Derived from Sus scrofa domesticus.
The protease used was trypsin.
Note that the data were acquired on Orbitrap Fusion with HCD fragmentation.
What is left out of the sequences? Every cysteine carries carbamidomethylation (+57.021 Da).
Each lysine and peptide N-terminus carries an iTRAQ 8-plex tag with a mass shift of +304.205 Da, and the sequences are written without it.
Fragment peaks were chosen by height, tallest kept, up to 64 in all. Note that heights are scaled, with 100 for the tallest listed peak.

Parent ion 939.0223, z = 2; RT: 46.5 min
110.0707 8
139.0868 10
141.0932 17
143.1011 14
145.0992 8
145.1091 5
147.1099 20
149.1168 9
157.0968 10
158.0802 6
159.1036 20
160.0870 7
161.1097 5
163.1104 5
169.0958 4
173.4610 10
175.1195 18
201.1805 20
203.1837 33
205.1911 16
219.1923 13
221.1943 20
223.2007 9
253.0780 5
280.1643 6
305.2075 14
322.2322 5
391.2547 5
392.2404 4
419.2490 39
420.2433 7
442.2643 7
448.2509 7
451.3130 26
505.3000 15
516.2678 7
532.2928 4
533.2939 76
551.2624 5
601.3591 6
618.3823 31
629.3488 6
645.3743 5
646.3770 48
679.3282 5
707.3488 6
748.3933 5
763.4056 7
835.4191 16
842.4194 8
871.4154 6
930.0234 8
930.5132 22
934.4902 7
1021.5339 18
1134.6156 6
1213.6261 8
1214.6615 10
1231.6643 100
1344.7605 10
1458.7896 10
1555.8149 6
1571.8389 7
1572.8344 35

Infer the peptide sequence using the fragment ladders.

The precursor at m/z 939.0223, charge 2+, has a neutral mass of 1876.030 Da.

y fragments, read from the C-terminus, starting with one water and one proton (19.018):
y1 175.1195: +156.1017 = R
y? 448.2509: +273.1314 = possibly C(+57.02) + L/I (order not shown)
y? 748.3933: +300.1424 = a gap, left open
y? 835.4191: +87.0258 = S
y? 934.4902: +99.0711 = V
y? 1021.5339: +87.0437 = S
y? 1134.6156: +113.0817 = L/I
y? 1231.6643: +97.0487 = P
y? 1344.7605: +113.0962 = L/I
y? 1458.7896: +114.0291 = N
Going from the last y ion to the whole peptide (MH+): 418.25 = N with the terminal +304.21

b ladder, read from the N-terminal end, beginning with a proton (1.007):
b1 419.2490: +418.2417 = N with the terminal +304.21
b2 533.2939: +114.0449 = N
b3 646.3770: +113.0831 = L/I

Putting the steps together: NNLPLSVS[gap 300.1424][gap 273.1314]R. This is not a full sequence. Leu and Ile weigh the same, so both are written L.

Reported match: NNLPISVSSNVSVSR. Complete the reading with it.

Gap 300.1424 -> SNV (300.143)
Gap 273.1314 -> SVS (273.132)
Its calculated mass is 1876.032 Da, and the precursor gives 1876.030.

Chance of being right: 99%
Identified fragments: 1231.6643 [y12], 533.2939 [b2], 646.3770 [b3], 419.2490 [b1], 618.3823 [a3], 930.5132 [prec-NH3²⁺], 1021.5339 [y10], 175.1195 [y1], 835.4191 [y8], 505.3000 [a2], 1344.7605 [y13], 1458.7896 [y14], 1214.6615 [y12-NH3], 930.0234 [prec-H2O²⁺], 516.2678 [b2-NH3], 934.4902 [y9], 448.2509 [y4], 1134.6156 [y11], 629.3488 [b3-NH3], 748.3933 [y7], 391.2547 [a1]